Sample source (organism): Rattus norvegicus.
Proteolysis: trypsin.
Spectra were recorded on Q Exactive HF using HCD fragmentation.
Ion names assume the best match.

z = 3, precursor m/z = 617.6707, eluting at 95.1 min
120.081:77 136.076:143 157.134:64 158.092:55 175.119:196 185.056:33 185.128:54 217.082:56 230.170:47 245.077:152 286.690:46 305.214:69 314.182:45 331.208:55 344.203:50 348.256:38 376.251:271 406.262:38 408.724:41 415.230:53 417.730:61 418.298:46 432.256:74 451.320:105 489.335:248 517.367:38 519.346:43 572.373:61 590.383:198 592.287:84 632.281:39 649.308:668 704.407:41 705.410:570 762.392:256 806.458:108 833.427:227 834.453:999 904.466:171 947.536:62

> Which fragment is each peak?
y1 175.119; y3 331.208; y4 432.256; y5 592.287; y6 649.308; y7 762.392; y8 833.427; y9 904.466; b1 376.251; b2 489.335; b3 590.383; b4 705.410; b5 834.453; b6 947.536; y1-NH3 158.092; y3-NH3 314.182; y4-NH3 415.230; y6-NH3 632.281; b3-H2O 572.373; a1 348.256; a5 806.458; internal LA-CO 157.134; internal LA 185.128; internal TD 217.082; internal DE 245.077; whole tag 305.214

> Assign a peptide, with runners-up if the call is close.
[TMTpro]-ALTDELAALGC[Carbamidomethyl]TGVR
Probability correct: 0.99
Alternatives: nothing close

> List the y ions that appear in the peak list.
y1, y3, y4, y5, y6, y7, y8 and y9.

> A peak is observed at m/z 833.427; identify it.
m/z 833.427 = y8; the last 8 residues (ALGCTGVR), charge 1+.

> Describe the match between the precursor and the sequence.
theoretical_mz=617.6704; error=+0.6 ppm.

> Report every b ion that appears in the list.
b1, b2, b3, b4, b5 and b6.